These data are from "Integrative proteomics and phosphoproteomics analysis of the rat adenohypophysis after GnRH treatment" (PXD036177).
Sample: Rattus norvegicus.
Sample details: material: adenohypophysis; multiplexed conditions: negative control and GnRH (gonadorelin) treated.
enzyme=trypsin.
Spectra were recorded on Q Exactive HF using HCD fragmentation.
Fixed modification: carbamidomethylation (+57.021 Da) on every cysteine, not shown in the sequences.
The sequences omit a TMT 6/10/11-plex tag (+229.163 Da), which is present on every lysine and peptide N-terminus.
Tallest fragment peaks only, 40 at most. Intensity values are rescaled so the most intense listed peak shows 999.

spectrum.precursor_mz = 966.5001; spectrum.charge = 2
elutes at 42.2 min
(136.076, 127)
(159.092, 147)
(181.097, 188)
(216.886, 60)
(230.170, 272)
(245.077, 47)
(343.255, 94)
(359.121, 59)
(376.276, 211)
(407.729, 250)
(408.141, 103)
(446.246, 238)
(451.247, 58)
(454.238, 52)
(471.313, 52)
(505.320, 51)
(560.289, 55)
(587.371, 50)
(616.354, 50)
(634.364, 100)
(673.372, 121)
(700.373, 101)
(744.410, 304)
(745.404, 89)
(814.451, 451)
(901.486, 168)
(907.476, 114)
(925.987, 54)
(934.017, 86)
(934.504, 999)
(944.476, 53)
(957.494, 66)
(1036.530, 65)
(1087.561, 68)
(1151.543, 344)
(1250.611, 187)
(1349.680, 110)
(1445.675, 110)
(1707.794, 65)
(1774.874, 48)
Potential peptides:
- IQFNESFAEM[Oxidation]NK (strong, 90%)
Elemental formula: C80[13C]8H136N18[15N]2O26S
Theoretical neutral mass: 1930.9864 Da
Error: -0.4 ppm
Intensity explained: 29%
Bond coverage: 3 of 11
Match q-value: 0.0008
What each peak is:
230.170,tag ion
343.255,b(1)
376.276,y(1)
471.313,b(2)
934.504,p-64^2
957.494,p-18^2